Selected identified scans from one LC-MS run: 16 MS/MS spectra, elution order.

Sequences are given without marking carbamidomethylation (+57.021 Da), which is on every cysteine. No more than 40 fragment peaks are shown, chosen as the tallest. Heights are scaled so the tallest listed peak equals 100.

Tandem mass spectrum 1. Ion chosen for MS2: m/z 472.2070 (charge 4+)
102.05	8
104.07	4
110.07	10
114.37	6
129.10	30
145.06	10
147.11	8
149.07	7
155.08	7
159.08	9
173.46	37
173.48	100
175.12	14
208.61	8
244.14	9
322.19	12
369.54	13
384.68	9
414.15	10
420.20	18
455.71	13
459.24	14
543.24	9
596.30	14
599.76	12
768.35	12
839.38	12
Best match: SKAEDASGDDAAGDHHFR, 90%
Mods: none
Order not shown by the fragments: S1-E4, D5-D10, G13-D14
Peak assignments:
420.20	y7 2+
459.24	y3
596.30	y4
175.12	y1
455.71	y8 2+
839.38	y7
322.19	y2
768.35	y6
110.07	immonium H
384.68	y6 2+
102.05	immonium E
208.61	b4 2+

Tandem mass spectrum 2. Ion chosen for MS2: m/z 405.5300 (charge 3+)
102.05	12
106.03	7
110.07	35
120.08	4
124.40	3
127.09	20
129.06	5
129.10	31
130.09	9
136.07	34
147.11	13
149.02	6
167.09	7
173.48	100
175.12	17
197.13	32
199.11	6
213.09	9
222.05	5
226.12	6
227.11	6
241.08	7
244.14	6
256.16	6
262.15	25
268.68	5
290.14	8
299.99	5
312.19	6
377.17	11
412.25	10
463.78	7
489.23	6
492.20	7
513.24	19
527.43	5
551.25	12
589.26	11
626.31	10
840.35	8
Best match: ISRPGDPDDSR, 99%
Mods: none
Protein match: Heterogeneous nuclear ribonucleo L-like isoform X3 (ROHU_015358, A0A498NP84)
Position in protein: 208-218
Order not shown by the fragments: S2-D6
Peak assignments:
262.15	y2
175.12	y1
551.25	y10 2+
377.17	y3
589.26	y5
626.31	b6
840.35	y8-H2O
492.20	y4
244.14	y2-H2O

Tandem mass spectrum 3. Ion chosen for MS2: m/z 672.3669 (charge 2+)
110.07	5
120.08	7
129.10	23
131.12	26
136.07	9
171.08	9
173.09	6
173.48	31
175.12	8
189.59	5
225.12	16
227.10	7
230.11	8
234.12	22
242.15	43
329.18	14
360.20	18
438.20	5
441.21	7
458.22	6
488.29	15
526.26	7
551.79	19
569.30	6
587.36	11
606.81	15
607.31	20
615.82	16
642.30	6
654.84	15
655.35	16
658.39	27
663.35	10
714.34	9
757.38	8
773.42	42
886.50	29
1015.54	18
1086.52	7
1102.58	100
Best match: LQSEIDAVKGQR, 99%
Mods: none
Order not shown by the fragments: A7-V8, G10-Q11
Peak assignments:
1102.58	y10
242.15	b2
773.42	y7
886.50	y8
658.39	y6
607.31	y11-NH3 2+
551.79	y10 2+
360.20	y3
1015.54	y9
225.12	b2-NH3
615.82	y11 2+
606.81	y11-H2O 2+
488.29	y4
329.18	b3
175.12	y1
458.22	b4

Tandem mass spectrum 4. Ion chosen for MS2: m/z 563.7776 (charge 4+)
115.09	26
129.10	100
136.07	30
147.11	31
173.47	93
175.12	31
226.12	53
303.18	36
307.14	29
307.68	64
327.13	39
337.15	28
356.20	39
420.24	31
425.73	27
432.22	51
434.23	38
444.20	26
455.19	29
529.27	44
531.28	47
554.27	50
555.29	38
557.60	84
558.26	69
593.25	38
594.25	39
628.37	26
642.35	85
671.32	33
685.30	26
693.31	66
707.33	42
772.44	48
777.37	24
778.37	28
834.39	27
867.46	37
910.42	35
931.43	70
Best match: RKDELPQPNDQPYINHCK, 99%
Mods: only the fixed ones
Order not shown by the fragments: R1-E4, P6-Q7, P8-Q11, I14-N15
Peak assignments:
129.10	y1-H2O
642.35	b5
931.43	y7
693.31	y11 2+
529.27	b4
327.13	int PND
434.23	b7 2+
867.46	b7
671.32	y5
147.11	y1
136.07	immonium Y
307.14	y2
455.19	int QPND
425.73	b7-NH3 2+
834.39	y6
444.20	y3

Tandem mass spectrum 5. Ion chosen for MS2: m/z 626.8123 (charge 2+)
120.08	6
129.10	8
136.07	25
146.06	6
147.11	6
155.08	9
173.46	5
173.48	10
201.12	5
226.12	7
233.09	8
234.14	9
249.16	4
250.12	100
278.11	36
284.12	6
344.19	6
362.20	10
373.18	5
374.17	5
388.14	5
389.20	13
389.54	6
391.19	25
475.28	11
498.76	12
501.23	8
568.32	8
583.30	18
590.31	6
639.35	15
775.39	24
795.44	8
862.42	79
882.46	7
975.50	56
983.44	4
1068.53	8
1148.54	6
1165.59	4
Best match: NYLSGQDLQSK, 99%
Mods: none
Protein match: NADH dehydrogenase [ubiquinone] 1 alpha subcomplex subunit 7 (H4Q32_006803, A0ABQ8MEC9)
Position in protein: 13-23
Order not shown by the fragments: N1-Y2, G5-Q6
Peak assignments:
250.12	a2
862.42	y8
975.50	y9
278.11	b2
391.19	b3
136.07	immonium Y
775.39	y7
475.28	y4
362.20	y3
234.14	y2
129.10	y1-H2O
590.31	y5
147.11	y1
344.19	y3-H2O
374.17	b3-NH3
388.14	int SGQD
373.18	b3-H2O
201.12	int LS

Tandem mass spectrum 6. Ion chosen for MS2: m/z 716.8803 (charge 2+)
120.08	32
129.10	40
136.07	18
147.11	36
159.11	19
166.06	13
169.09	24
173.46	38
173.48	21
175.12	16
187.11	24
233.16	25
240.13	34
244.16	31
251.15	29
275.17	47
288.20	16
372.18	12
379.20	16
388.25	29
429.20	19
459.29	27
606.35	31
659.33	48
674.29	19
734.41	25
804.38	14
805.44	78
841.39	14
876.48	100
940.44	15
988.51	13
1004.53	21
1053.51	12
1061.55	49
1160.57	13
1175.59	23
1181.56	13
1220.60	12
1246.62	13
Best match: VSANGQAAQFALGAK, 99%
Mods: none
Order not shown by the fragments: V1-S2, G13-A14
Peak assignments:
876.48	y9
805.44	y8
1061.55	y11
275.17	y3
129.10	y1-H2O
147.11	y1
240.13	b3-H2O
120.08	immonium F
606.35	y6
388.25	y4
459.29	y5
734.41	y7
187.11	b2
169.09	b2-H2O
1175.59	y12
1004.53	y10
429.20	b5
159.11	a2
1246.62	y13
372.18	b4

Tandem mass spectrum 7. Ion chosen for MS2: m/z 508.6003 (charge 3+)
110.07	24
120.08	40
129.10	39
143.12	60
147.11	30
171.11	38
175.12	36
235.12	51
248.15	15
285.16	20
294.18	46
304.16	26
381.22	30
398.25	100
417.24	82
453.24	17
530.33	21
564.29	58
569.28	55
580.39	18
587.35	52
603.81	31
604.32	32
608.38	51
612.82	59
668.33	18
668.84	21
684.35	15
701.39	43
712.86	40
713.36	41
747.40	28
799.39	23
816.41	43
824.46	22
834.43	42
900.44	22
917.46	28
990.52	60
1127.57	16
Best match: VAEPHGVSPENIFK, 99%
Mods: none
Order not shown by the fragments: G6-V7, P9-I12
Peak assignments:
143.12	a2
990.52	y9
612.82	y11 2+
564.29	y10 2+
235.12	int PH
294.18	y2
816.41	y7-H2O
834.43	y7
713.36	y13 2+ M+1
120.08	immonium F
712.86	y13 2+
129.10	y1-H2O
171.11	b2
604.32	y11-H2O 2+ M+1
603.81	y11-H2O 2+
147.11	y1
747.40	y6
110.07	immonium H
668.84	y12-H2O 2+ M+1
668.33	y12-H2O 2+
1127.57	y10

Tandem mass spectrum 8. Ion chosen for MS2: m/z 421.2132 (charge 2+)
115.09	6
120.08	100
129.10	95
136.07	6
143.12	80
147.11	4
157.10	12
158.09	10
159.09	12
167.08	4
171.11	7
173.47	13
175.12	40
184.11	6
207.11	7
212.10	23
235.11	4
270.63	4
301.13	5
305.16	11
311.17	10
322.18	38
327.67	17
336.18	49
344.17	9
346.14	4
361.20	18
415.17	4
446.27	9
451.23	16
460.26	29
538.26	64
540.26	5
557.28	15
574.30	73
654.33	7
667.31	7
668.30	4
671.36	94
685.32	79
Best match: GVFSEFR, 99%
Mods: none
Order not shown by the fragments: G1-V2
Peak assignments:
120.08	immonium F
129.10	a2
685.32	y5
538.26	y4
175.12	y1
322.18	y2
451.23	y3
157.10	b2
305.16	y2-NH3
158.09	y1-NH3
207.11	int FS-CO
235.11	int FS
668.30	y5-NH3

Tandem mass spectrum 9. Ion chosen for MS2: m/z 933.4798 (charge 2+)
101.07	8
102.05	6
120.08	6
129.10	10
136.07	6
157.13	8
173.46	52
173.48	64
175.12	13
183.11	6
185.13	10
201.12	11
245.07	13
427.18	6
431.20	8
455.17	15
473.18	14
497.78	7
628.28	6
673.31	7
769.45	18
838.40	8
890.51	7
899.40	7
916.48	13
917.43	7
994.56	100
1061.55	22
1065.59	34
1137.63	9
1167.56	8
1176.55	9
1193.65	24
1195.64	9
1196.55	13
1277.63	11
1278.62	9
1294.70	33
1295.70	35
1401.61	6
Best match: EVEDVTGAAPGAPALEALR, 90%
Mods: none
Protein match: Malonyl-CoA decarboxylase, mitochondrial (ROHU_022051, A0A498N2K8)
Position in protein: 321-339
Order not shown by the fragments: E1-D4, G7-A8, P10-A12, P13-L18
Peak assignments:
994.56	y10
1295.70	y14 M+1
1065.59	y11
1294.70	y14
1193.65	y13
769.45	y7
455.17	b4-H2O
473.18	b4
245.07	int ED
175.12	y1
201.12	a2
185.13	int AL
1176.55	b13-H2O
157.13	int AL-CO
673.31	b6
497.78	y10 2+
102.05	a1

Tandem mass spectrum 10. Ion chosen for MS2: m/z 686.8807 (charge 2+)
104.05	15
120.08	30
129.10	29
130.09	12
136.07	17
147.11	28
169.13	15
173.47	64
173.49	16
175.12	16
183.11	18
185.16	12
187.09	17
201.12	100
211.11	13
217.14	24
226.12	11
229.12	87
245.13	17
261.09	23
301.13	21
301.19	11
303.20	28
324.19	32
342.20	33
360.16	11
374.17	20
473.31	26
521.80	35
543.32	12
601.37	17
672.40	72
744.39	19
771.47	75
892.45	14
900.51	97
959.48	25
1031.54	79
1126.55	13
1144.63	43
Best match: EVLMEVAQGLGVK, 99%
Mods: none
Protein match: Purine nucleoside phosphorylase (H4Q32_005270, A0ABQ8N341)
Position in protein: 143-155
Order not shown by the fragments: E1-V2, G9-L10, G11-V12
Peak assignments:
201.12	a2
900.51	y9
229.12	b2
1031.54	y10
771.47	y8
672.40	y7
1144.63	y11
342.20	b3
324.19	b3-H2O
129.10	y1-H2O
303.20	y3
147.11	y1
473.31	y5
217.14	int LM-CO
261.09	int ME
374.17	int LME
601.37	y6
245.13	int LM
104.05	immonium M
211.11	b2-H2O
130.09	y1-NH3
301.19	y6 2+
360.16	int MEV

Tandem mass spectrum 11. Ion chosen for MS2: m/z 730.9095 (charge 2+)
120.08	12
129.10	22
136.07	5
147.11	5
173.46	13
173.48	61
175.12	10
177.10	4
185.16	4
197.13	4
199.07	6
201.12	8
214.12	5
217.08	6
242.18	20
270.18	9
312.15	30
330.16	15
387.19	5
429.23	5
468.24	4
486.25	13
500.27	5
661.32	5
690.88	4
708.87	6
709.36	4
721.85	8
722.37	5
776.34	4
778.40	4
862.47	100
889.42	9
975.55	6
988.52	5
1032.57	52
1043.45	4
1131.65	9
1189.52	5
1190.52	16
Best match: DTLVGIPTYVLNR, 99%
Mods: none
Order not shown by the fragments: D1-T2, P7-N12
Peak assignments:
862.47	y7
1032.57	y9
312.15	b3-H2O
330.16	b3
486.25	b5
175.12	y1
1131.65	y10
270.18	int LVG
975.55	y8
199.07	b2-H2O
217.08	b2
429.23	b4
136.07	immonium Y
468.24	b5-H2O

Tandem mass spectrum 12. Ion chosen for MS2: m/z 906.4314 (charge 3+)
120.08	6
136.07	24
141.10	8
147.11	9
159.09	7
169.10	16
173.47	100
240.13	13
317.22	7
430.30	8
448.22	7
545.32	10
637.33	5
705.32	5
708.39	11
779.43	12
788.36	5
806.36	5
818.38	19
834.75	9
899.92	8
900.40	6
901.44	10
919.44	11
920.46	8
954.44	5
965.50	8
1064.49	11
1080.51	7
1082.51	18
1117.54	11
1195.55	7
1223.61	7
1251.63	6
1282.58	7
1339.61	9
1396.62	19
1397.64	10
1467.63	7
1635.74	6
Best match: YTSGPGAATIYPAAGGSDDWAYDLGIK, 99%
Mods: none
Order not shown by the fragments: Y1-A8, P12-A14, G25-I26
Peak assignments:
136.07	immonium Y
818.38	y16 2+
1396.62	y13
1082.51	b11
169.10	int PA
240.13	int PAA
779.43	y7
919.44	b10
708.39	y6
1064.49	b11-H2O
901.44	b10-H2O
545.32	y5
147.11	y1
1339.61	y12
141.10	int PA-CO
430.30	y4
965.50	y8
899.92	y17 2+
1195.55	y10
317.22	y3
1080.51	y9
1282.58	y11
159.09	immonium W
1635.74	y16
900.40	precursor-H2O 3+
788.36	b9-H2O
806.36	b9
705.32	b8

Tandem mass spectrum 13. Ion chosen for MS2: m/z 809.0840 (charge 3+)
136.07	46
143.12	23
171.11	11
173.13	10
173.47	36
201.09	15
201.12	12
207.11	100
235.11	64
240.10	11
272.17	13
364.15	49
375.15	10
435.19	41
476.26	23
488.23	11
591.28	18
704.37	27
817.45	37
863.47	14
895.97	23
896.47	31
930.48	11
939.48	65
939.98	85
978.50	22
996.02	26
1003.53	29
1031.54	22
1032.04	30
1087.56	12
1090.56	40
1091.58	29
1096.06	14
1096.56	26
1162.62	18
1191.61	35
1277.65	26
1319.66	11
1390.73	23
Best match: AYEAISGTEILDAIDKETSGTLK, 99%
Mods: none
Protein match: Annexin (ROHU_003274, A0A498NVQ5)
Position in protein: 211-233
Order not shown by the fragments: A1-Y2, G7-I10, K16-K23
Peak assignments:
207.11	a2
939.98	y18 2+ M+1
939.48	y18 2+
235.11	b2
364.15	b3
136.07	immonium Y
435.19	b4
896.47	y17 2+ M+1
1032.04	y20 2+ M+1
1091.58	y10
1277.65	y12
996.02	y19 2+
1096.56	y21 2+ M+1
895.97	y17 2+
1390.73	y13
1031.54	y20 2+
978.50	y9
1162.62	y11
201.09	int EA
863.47	y8
1096.06	y21 2+
1087.56	y21-NH3 2+
201.12	y4-NH3 2+
930.48	y18-H2O 2+
375.15	int SGTE
Probably mixed in: GIEQTSWLLDGFPR (2+), giving b2 171.11, y2 272.17, y4 476.26, y5 591.28, y6 704.37, y7 817.45, y8 1003.53, y9 1090.56, y10 1191.61, y11 1319.66

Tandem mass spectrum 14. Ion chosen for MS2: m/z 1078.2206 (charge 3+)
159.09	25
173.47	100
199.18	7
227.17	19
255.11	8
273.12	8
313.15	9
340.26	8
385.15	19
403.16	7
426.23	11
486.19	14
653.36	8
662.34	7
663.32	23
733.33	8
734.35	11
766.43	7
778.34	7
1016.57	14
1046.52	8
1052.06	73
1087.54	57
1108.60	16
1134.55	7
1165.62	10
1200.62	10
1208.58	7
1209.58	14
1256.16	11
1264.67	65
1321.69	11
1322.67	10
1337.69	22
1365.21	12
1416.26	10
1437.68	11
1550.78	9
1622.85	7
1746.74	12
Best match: ESWTSNPTNLPSVLQQIHLPIVDQSICR, 90%
Mods: only the fixed ones
Protein match: Prothrombin (ROHU_026980, A0A498MAL1)
Position in protein: 430-457
Order not shown by the fragments: E1-W3, P7-T8, P11-I17, P20-V22, Q24-R28
Peak assignments:
1052.06	y18 2+
1264.67	y22 2+
1087.54	y9
159.09	immonium W
663.32	y5
1337.69	y11
385.15	b3-H2O
1108.60	y19 2+
486.19	b4-H2O
1365.21	y24 2+
1256.16	y22-NH3 2+
1321.69	y23 2+
426.23	int PTNL
1200.62	y10
1165.62	y20 2+
313.15	int NPT
653.36	int PSVLQQ
778.34	y6
403.16	b3

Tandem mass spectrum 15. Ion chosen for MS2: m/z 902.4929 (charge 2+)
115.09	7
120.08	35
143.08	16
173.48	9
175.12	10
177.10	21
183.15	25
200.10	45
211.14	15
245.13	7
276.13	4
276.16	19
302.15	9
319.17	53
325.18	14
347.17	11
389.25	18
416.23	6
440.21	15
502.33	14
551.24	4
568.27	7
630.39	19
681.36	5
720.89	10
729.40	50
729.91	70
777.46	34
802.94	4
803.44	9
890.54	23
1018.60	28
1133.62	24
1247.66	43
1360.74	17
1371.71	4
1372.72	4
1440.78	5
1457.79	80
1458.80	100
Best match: AAGFPLNDQLFQLITR, 99%
Mods: none
Protein match: Synaptosomal-associated protein (ROHU_011900, A0A498LHL4)
Position in protein: 146-161
Order not shown by the fragments: none
Peak assignments:
1458.80	y12 M+1
1457.79	y12
729.91	y12 2+ M+1
319.17	a4
729.40	y12 2+
200.10	b3
1247.66	y10
120.08	immonium F
777.46	y6
1018.60	y8
183.15	int PL-CO
1133.62	y9
890.54	y7
276.16	y2
630.39	y5
389.25	y3
1360.74	y11
143.08	b2
440.21	int PLND
211.14	int PL
502.33	y4
325.18	int PLN
347.17	b4
175.12	y1
720.89	y12-NH3 2+
302.15	int GFP
568.27	int PLNDQ
245.13	int FP
115.09	a2
681.36	int PLNDQL
1440.78	y12-NH3
802.94	y13 2+
276.13	int FQ

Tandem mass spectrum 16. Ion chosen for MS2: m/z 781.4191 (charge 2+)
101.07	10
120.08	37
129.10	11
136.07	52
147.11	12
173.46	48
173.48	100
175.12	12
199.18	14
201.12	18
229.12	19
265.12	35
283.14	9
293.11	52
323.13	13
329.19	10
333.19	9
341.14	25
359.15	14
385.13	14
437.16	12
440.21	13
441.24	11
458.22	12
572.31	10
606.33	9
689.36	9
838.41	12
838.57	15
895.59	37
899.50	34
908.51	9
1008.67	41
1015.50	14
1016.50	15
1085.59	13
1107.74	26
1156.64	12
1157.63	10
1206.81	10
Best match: YEIASVPTFLFFK, 99%
Mods: none
Order not shown by the fragments: Y1-E2, S5-V6, P7-L10
Peak assignments:
136.07	immonium Y
293.11	b2
120.08	immonium F
265.12	a2
899.50	y7
1085.59	y9
147.11	y1
1156.64	y10
129.10	y1-H2O
441.24	y3

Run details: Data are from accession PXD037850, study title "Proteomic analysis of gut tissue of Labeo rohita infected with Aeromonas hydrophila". The specimen is from Labeo rohita. Conditions of this sample: material: intestine tissue; treatment: vehicle (PBS injection); time: 48 hours post infection. Cleaved with trypsin. Recorded with HCD fragmentation (instrument: Orbitrap Fusion).